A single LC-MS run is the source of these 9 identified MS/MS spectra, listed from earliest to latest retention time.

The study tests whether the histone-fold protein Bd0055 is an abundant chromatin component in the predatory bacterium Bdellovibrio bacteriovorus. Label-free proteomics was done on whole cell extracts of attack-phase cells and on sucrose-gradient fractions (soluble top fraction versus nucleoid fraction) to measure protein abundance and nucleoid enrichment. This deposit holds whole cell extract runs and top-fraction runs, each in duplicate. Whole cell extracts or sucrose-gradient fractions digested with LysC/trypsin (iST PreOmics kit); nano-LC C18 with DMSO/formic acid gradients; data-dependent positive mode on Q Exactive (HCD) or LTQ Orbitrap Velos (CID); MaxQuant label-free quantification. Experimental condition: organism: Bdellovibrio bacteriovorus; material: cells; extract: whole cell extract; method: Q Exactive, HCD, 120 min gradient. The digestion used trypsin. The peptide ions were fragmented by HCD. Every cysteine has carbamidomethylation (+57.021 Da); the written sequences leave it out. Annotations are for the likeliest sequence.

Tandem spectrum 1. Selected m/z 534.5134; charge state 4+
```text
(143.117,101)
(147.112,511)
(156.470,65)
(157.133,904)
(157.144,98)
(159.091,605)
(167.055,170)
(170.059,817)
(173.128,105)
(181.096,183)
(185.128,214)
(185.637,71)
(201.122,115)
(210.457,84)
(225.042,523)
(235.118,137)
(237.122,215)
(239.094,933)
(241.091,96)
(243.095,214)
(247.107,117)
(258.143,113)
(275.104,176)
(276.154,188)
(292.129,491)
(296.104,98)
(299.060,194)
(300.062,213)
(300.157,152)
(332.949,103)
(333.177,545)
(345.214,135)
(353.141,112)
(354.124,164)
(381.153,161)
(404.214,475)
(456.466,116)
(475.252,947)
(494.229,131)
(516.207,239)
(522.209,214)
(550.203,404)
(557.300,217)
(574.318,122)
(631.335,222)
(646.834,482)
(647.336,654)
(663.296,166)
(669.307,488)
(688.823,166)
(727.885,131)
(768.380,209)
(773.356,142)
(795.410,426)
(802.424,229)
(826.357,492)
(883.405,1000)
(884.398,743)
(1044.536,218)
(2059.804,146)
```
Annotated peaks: y1 +K at 147.112; y2 +E at 276.154; y3 +G at 333.177; y4 +A at 404.214; y5 +A at 475.252; y6 +V at 574.318; y7 +G at 631.335; y13(2+) at 646.834; b11(2+) at 688.823; y2-H2O at 258.143; y6-NH3 at 557.300; b4-NH3 at 550.203; b5-NH3 at 663.296; b6-NH3 at 826.357; int. NEH at 381.153; imm(W) at 159.091; y13(2+) iso1 at 647.336
Peptide matches:
1. WNEHIYPPHTTQGVAAGEK 0.99
Precursor error: +0.6 ppm | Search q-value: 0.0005 | Residues whose order the peaks leave open: W1-Y6, P7-T11

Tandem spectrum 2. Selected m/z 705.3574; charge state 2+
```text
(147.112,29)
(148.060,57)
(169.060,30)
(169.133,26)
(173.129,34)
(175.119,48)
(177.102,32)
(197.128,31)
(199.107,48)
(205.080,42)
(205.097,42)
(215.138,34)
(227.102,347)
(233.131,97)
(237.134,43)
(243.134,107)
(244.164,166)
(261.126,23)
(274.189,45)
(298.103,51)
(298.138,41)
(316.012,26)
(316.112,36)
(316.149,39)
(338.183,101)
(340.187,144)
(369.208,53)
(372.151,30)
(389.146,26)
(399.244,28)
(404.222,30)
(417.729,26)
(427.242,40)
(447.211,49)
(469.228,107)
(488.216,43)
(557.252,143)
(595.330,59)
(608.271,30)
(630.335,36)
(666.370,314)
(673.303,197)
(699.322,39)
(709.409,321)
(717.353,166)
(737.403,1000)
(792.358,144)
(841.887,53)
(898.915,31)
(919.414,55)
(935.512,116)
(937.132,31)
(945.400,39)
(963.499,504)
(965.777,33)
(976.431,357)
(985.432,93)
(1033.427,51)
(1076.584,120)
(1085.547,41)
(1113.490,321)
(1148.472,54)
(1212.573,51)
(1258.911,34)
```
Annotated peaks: y1 +E at 148.060; y2 +G at 205.080; y4 +IE at 447.211; y6 +PE at 673.303; b4 at 427.242; b6 +PA at 595.330; b7 +A at 666.370; b8 +A at 737.403; b8(2+) at 369.208; b9(2+) +P at 417.729; b10 +E at 963.499; b11 +I at 1076.584; y3-H2O at 316.112; a4 at 399.244; a8 at 709.409; int. APE at 298.138; int. PEI at 340.187; int. PEIE at 469.228
Peptide matches:
1. RAQAPAAAPEIEGE 0.99
Precursor error: +4.0 ppm | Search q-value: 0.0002 | Residues whose order the peaks leave open: R1-A4, P5-A6

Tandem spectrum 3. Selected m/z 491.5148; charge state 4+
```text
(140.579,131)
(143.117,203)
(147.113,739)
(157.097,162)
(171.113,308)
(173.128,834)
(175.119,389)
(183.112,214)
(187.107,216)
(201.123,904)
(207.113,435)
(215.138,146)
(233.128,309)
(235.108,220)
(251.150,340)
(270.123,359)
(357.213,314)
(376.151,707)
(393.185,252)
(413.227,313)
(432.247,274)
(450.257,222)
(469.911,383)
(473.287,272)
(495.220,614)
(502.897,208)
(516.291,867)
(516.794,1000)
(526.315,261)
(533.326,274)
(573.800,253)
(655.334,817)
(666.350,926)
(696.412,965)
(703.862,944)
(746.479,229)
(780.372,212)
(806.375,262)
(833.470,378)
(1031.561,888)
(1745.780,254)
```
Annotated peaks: y1 +R at 175.119; y3 +TH at 413.227; y3(2+) at 207.113; y4 +I at 526.315; y6 +GL at 696.412; y7 +H at 833.470; y9 +PT at 1031.561; y9(2+) at 516.291; y10(2+) +D at 573.800; y11(2+) +Y at 655.334; y12(2+) +P at 703.862; b2 +VT at 201.123; b4 +VG at 357.213; b2-H2O at 183.112; a2 at 173.128; int. GL-CO at 143.117; int. VG at 157.097; int. GL at 171.113; int. IT at 215.138; int. PYD at 376.151; int. PTHG at 393.185; y9(2+) iso1 at 516.794
Peptide matches:
1. VTVGLSPYDPTHGLITHR 0.99
Precursor error: -1.1 ppm | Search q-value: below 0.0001 | Residues whose order the peaks leave open: V1-T2, V3-G4, L5-S6, P10-T11, G13-L14, T16-H17

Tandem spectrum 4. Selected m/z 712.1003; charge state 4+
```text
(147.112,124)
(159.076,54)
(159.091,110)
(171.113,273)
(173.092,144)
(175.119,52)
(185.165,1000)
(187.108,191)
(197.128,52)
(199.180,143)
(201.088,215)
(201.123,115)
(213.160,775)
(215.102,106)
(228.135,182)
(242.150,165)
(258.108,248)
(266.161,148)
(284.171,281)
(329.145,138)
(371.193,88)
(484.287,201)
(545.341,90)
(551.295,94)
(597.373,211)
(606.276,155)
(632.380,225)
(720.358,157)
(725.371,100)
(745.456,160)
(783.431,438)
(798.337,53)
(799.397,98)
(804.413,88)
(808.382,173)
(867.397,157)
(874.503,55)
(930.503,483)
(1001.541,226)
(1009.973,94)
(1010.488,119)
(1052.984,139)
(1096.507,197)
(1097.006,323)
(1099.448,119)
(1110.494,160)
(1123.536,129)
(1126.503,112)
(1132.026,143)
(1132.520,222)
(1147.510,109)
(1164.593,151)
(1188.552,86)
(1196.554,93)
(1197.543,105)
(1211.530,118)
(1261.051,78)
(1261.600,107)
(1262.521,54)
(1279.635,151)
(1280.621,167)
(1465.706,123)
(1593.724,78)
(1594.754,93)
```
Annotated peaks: y1 +K at 147.112; y2 +H at 284.171; y4 +SL at 484.287; y5 +L at 597.373; y7 +AD at 783.431; y8 +F at 930.503; y9 +A at 1001.541; y10 +Y at 1164.593; y11 +D at 1279.635; y12 +W at 1465.706; y18(2+) at 1052.984; y19(2+) +S at 1096.507; y20(2+) +A at 1132.026; y21(2+) +E at 1196.554; b2 +VL at 213.160; y2-H2O at 266.161; a2 at 185.165; int. AS at 159.076; int. LG at 171.113; int. AE-CO at 173.092; int. AE at 201.088; int. LS at 201.123; int. LGA at 242.150; int. GAE at 258.108; int. GAEA at 329.145; int. LGAE at 371.193; imm(W) at 159.091; y19(2+) iso1 at 1097.006; y20(2+) iso1 at 1132.520
Peptide matches:
1. VLLGAEASSAESHQWDYAFADLSLHK 0.99
Precursor error: +0.1 ppm | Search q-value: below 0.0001 | Residues whose order the peaks leave open: V1-L2, L3-A5, S9-Q14, A20-D21, S23-L24

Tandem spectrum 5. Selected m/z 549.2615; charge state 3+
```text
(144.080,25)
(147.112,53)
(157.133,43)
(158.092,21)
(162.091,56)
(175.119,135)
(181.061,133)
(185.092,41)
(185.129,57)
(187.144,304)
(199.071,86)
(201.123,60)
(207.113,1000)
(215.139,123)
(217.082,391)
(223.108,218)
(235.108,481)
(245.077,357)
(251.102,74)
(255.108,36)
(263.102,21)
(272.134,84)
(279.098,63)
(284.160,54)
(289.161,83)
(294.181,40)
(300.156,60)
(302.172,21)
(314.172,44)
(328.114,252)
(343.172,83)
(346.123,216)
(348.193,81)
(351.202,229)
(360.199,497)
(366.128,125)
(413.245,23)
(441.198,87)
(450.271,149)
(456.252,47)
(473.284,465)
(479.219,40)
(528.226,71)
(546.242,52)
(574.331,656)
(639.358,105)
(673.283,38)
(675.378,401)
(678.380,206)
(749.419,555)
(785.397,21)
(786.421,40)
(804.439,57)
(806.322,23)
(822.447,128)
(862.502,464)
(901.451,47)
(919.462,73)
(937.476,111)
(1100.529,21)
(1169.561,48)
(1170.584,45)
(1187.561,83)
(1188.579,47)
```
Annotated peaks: y1 +R at 175.119; y2 +N at 289.161; y3 +A at 360.199; y4 +L at 473.284; y5 +T at 574.331; y6 +T at 675.378; y7 +F at 822.447; y8 +D at 937.476; y9 +Y at 1100.529; y10 +S at 1187.561; b2 +DE at 245.077; b3 +T at 346.123; b5 +LS at 546.242; y1-NH3 at 158.092; y2-NH3 at 272.134; y3-NH3 at 343.172; y4-NH3 at 456.252; y7-H2O at 804.439; y8-H2O at 919.462; y10-H2O at 1169.561; b3-H2O at 328.114; b4-H2O at 441.198; b5-H2O at 528.226; b7-H2O at 806.322; a2 at 217.082; int. LA-CO at 157.133; int. LA at 185.129; int. TL-CO at 187.144; int. LS at 201.123; int. TL at 215.139; int. SY-CO at 223.108; int. DF-CO at 235.108; int. SY at 251.102; int. DF at 263.102; int. YD at 279.098; int. TLS-H2O at 284.160; int. TLS at 302.172; int. SYD at 366.128
Peptide matches:
1. DETLSYDFTTLANR 0.99
Precursor error: -0.3 ppm | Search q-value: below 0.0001 | Residues whose order the peaks leave open: D1-E2

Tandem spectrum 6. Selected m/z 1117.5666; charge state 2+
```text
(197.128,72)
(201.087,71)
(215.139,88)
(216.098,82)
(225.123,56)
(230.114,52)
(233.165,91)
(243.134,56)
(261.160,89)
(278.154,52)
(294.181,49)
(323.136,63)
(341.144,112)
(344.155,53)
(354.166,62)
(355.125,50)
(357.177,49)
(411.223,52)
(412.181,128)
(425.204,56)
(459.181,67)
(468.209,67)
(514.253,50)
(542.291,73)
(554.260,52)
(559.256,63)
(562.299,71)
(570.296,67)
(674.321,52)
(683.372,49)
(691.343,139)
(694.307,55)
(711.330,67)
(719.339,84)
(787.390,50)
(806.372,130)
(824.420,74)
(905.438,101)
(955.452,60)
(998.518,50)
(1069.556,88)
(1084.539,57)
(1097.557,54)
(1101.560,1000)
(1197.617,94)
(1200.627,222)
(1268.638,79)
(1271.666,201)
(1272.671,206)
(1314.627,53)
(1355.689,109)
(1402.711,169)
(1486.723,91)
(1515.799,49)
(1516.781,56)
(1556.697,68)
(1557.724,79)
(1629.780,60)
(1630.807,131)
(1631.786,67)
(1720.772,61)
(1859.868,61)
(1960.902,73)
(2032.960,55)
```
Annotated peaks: y2 +MK at 278.154; y5 +NGI at 562.299; y6 +E at 691.343; y7 +D at 806.372; y8 +V at 905.438; y10 +PV at 1101.560; y11 +V at 1200.627; y12 +A at 1271.666; y13 +M at 1402.711; y14 +L at 1515.799; y15 +D at 1630.807; b2 +IF at 261.160; b6 at 719.339; y6-NH3 at 674.321; y10-NH3 at 1084.539; a2 at 233.165; int. VP at 197.128; int. SQ at 216.098; int. SQQ at 344.155; int. QDL at 357.177; int. PVVD at 411.223; int. SQQD at 459.181; y12 iso1 at 1272.671
Peptide matches:
1. IFSQQDLMAVPVVDENGIMK 0.99
Precursor error: +2.9 ppm | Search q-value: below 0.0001 | Residues whose order the peaks leave open: I1-F2, S3-Q5, P11-V12, N16-I18, M19-K20
Further peaks fit a co-eluting peptide: EIEAAYNEDTGEVELFEFK/2 at m/z 1117.01, with b2 at 243.134; y2 at 294.181; b5 at 514.253; y4 at 570.296; y5 at 683.372; y9 at 1097.557

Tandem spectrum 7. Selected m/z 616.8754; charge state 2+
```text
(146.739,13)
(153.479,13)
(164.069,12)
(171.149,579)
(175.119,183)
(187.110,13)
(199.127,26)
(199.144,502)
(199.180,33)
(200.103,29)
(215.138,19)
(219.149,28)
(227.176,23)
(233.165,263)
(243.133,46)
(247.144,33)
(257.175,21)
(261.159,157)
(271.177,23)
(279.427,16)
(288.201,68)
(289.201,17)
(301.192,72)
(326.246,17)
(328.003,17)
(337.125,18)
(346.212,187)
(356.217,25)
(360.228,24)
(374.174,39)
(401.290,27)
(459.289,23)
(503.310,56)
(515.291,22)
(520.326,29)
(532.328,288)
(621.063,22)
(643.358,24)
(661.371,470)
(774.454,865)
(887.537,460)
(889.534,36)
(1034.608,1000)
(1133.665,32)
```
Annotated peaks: y1 +R at 175.119; y2 +L at 288.201; y3 +L at 401.290; y4 +M at 532.328; y5 +E at 661.371; y6 +L at 774.454; y7 +L at 887.537; y8 +F at 1034.608; y9 +V at 1133.665; b2 +VV at 199.144; b3 +F at 346.212; y2-NH3 at 271.177; y5-H2O at 643.358; a2 at 171.149; int. LL-CO at 199.180; int. LE-CO at 215.138; int. VF-CO at 219.149; int. LL at 227.176; int. FL-CO at 233.165; int. LE at 243.133; int. VF at 247.144; int. FL at 261.159; int. LLE at 356.217; int. VFL at 360.228; int. LEM at 374.174
Peptide matches:
1. VVFLLEMLLR 0.99
Precursor error: -0.0 ppm | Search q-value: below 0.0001 | Residues whose order the peaks leave open: none

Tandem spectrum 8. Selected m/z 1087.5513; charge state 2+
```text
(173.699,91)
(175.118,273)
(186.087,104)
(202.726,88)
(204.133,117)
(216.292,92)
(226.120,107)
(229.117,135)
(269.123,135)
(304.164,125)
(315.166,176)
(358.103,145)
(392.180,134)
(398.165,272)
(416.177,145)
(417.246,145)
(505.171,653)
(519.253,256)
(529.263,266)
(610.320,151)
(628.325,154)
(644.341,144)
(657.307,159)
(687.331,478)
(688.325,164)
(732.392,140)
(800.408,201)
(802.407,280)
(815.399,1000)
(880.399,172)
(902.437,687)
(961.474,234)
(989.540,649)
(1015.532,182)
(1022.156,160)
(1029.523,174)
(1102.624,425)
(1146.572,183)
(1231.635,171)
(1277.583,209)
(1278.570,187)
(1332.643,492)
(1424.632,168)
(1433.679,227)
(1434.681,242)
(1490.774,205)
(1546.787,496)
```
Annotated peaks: y2 +GK at 204.133; y4 +WE at 519.253; y7 +PQA at 815.399; y8 +S at 902.437; y9 +L at 1015.532; y10 +M at 1146.572; y11 +W at 1332.643; y12 +T at 1433.679; y13 +L at 1546.787; b2 +NA at 186.087; b4 +TE at 416.177; b5 +I at 529.263; b6 +V at 628.325; y3-H2O at 315.166; b3-H2O at 269.123; b4-H2O at 398.165; b6-H2O at 610.320; int. PQ at 226.120; y12 iso1 at 1434.681
Peptide matches:
1. NATEIVLTWMLSPQAWEGK 0.99
Precursor error: +0.1 ppm | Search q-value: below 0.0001 | Residues whose order the peaks leave open: N1-A2, T3-E4, P13-A15, W16-E17, G18-K19

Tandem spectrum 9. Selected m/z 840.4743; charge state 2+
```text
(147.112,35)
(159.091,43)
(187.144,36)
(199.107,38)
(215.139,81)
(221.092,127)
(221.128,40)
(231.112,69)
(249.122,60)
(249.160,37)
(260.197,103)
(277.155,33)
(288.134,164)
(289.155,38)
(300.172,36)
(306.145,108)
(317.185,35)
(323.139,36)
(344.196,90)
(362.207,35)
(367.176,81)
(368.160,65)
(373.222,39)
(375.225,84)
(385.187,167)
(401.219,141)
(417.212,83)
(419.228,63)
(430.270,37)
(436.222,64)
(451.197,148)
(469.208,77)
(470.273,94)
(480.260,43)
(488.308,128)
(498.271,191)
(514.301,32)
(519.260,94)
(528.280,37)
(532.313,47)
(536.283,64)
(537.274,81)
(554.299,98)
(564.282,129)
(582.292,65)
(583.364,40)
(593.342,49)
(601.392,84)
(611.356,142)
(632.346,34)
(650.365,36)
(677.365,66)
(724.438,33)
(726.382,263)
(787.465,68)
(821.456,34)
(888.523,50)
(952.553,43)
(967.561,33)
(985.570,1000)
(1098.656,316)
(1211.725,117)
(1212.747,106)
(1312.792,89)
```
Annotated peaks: y1 +K at 147.112; y2 +L at 260.197; y3 +D at 375.225; y4 +L at 488.308; y5 +I at 601.392; y6 +W at 787.465; y7 +T at 888.523; y8 +P at 985.570; y9 +L at 1098.656; y11 +TL at 1312.792; b2 +YG at 221.092; b3 +F at 368.160; b4 +T at 469.208; b5 +L at 582.292; y8-H2O at 967.561; b4-H2O at 451.197; b5-H2O at 564.282; b6-H2O at 677.365; a5 at 554.299; int. TL-CO at 187.144; int. PT at 199.107; int. TL at 215.139; int. FT-CO at 221.128; int. FT-H2O at 231.112; int. FT at 249.122; int. TW at 288.134; int. WI at 300.172; int. GFT at 306.145; int. FTL-H2O at 344.196; int. FTL at 362.207; int. PTW-H2O at 367.176; int. PTW at 385.187; int. TWI at 401.219; int. GFTL at 419.228; int. LPTW at 498.271; int. TWIL at 514.301; int. WILD at 528.280; int. PTWIL at 611.356; int. PTWILD at 726.382; imm(W) at 159.091
Peptide matches:
1. YGFTLLPTWILDLK 0.99
Precursor error: +0.4 ppm | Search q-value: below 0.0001 | Residues whose order the peaks leave open: Y1-G2